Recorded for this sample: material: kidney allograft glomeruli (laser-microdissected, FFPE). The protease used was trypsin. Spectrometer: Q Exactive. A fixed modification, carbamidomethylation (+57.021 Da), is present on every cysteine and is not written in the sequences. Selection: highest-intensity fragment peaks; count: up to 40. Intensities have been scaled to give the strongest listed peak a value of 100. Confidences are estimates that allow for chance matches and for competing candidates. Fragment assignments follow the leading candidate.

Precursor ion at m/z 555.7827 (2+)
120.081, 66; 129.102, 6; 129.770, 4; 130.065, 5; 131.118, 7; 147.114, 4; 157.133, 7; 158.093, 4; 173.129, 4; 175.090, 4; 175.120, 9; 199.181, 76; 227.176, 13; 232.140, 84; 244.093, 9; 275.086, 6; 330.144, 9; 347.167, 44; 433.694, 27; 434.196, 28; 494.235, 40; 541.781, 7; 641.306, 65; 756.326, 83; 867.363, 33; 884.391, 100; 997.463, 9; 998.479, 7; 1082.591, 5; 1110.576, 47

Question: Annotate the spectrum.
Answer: 884.391 is y7+; 232.140 is y2+; 756.326 is y6+; 199.181 is a2+; 120.081 is imm F; 641.306 is y5+; 347.167 is y3+; 494.235 is y4+; 867.363 is y7-NH3+; 434.196 is y7-H2O++ isotope; 433.694 is y7-H2O++; 227.176 is b2+; 997.463 is y8+; 244.093 is QD internal; 175.120 is y1+; 330.144 is y3-NH3+; 158.093 is y1-NH3+

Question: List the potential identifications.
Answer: LLQDFFN[+0.9840]GR
Posterior probability: 0.99

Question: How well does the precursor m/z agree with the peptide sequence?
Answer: Expected m/z 555.7826; deviation +0.3 ppm.

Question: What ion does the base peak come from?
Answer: Ion: y7+. m/z: 884.391. Corresponds to the last 7 residues (QDFFNGR), charge 1+.

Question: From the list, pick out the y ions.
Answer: y1, y2, y3, y4, y5, y6, y7 and y8.

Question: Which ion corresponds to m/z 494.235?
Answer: Assignment for m/z 494.235: y4+, i.e. the last 4 residues (FNGR), charge 1+.